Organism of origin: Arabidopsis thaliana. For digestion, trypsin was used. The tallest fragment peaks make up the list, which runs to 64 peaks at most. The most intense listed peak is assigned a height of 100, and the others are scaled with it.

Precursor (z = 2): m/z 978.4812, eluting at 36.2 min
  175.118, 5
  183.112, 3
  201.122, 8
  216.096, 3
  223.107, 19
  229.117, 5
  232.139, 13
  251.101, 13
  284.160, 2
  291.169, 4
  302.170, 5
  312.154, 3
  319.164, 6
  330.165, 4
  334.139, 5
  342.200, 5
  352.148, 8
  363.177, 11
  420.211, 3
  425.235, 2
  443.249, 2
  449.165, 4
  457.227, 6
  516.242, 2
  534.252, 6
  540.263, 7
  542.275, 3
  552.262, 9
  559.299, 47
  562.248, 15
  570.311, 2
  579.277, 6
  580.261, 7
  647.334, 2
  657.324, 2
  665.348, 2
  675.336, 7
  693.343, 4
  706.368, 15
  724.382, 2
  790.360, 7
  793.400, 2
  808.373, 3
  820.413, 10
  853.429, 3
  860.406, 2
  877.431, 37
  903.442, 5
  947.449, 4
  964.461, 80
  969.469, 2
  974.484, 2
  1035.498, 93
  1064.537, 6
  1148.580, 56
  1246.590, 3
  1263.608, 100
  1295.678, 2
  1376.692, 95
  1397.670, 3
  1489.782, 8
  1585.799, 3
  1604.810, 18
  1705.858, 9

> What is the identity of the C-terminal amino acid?
Arginine (R).

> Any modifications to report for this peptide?
Yes. Modification(s): deamidation on N4.

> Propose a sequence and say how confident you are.
SYTN[Deamidated]LLDLASGNFPVMGR (very strong, 99%)

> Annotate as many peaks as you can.
175.12 [y1], 201.12 [int N[Deamidated]L-CO], 216.10 [int ASG], 223.11 [a2], 229.12 [int N[Deamidated]L], 232.14 [y2], 251.10 [b2], 312.15 [int TN[Deamidated]L-H2O], 330.17 [int TN[Deamidated]L], 334.14 [b3-H2O], 342.20 [int N[Deamidated]LL], 352.15 [b3], 363.18 [y3], 443.25 [int TN[Deamidated]LL], 449.17 [b4-H2O], 457.23 [int N[Deamidated]LLD], 542.28 [y5-NH3], 552.26 [a5], 559.30 [y5], 562.25 [b5-H2O], 580.26 [b5], 665.35 [a6], 675.34 [b6-H2O], 693.34 [b6], 706.37 [y6], 790.36 [b7-H2O], 808.37 [b7], 820.41 [y7], 853.43 [y16++], 860.41 [y8-NH3], 877.43 [y8], 903.44 [b8-H2O], 964.46 [y9], 969.47 [precursor-H2O++], 974.48 [b9-H2O], 1035.50 [y10], 1148.58 [y11], 1246.59 [y12-NH3], 1263.61 [y12], 1376.69 [y13], 1489.78 [y14], 1604.81 [y15], 1705.86 [y16]

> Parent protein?
Probable alpha,alpha-trehalose-phosphate synthase [UDP-forming] 7 (TPS7, Q9LMI0), residues 5 to 22.

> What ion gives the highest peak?
The ion at m/z 1263.608 is y12, corresponding to the last 12 residues (DLASGNFPVMGR), charge 1+.